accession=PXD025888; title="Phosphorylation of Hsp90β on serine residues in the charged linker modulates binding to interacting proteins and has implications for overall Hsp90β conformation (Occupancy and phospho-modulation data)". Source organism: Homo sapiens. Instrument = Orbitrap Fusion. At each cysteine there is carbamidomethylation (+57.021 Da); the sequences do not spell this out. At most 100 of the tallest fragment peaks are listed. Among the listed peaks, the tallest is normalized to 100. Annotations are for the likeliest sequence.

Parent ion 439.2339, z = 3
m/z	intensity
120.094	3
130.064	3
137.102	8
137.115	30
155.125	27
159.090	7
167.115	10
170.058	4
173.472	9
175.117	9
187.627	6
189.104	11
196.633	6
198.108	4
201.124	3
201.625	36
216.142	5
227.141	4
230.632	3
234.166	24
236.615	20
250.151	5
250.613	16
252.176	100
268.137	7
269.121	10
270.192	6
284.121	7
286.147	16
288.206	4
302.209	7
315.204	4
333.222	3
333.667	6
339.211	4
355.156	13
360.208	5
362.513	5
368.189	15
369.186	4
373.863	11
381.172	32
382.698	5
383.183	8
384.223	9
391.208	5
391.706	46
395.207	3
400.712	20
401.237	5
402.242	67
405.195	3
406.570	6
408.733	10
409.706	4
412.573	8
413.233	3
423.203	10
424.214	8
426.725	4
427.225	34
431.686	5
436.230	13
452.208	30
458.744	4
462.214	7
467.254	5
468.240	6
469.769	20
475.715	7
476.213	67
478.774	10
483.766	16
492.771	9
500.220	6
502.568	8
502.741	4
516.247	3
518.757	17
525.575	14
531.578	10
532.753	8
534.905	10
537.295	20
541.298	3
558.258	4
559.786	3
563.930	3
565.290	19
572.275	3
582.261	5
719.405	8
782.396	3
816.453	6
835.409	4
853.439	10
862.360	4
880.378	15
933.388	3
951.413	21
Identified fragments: 137.115 = y1-H2O | 155.125 = y1 | 167.115 = b2^2 | 201.625 = b3-H3PO4^2 | 234.166 = y2-H2O | 250.151 = b4-H3PO4^2 | 250.613 = b3^2 | 252.176 = y2 | 284.121 = internal PAD | 333.222 = b2 | 355.156 = internal PADA | 360.208 = y7^2 | 381.172 = internal PPAD | 383.183 = b6^2 | 391.706 = b7-H3PO4^2 | 402.242 = b3-H3PO4 | 406.570 = p-H3PO4^3 | 408.733 = y8^2 | 427.225 = b8-H3PO4^2 | 431.686 = b7-H2O^2 | 452.208 = internal PPADA | 468.240 = internal PADAI | 476.213 = b8^2 | 483.766 = b9-H3PO4^2 | 500.220 = b3 | 532.753 = b9^2 | 565.290 = internal PPADAI | 572.275 = b10-H2O^2 | 719.405 = y7 | 816.453 = y8 | 853.439 = b8-H3PO4 | 880.378 = b7 | 951.413 = b8
Proposed sequence: R(+10.01)R(+10.01)S(+79.97)PPADAIPK(+8.01) (secure)
Modified residues: a heavy SILAC label on R1, a heavy SILAC label on R2, phosphorylation on S3 and a heavy SILAC label on K11 | Monoisotopic mass: 1314.6804 Da | Precursor mass error: -0.4 ppm | Share of listed intensity explained: 59% | Backbone bonds with an ion: 8 of 10 | Protein: Regulator of chromosome condensation (RCC1, P18754) | Location: 9-19 | Protein's organism: Homo sapiens | Measured neutral mass: 1314.680 Da | Order not fixed by the main ion series: P5-A6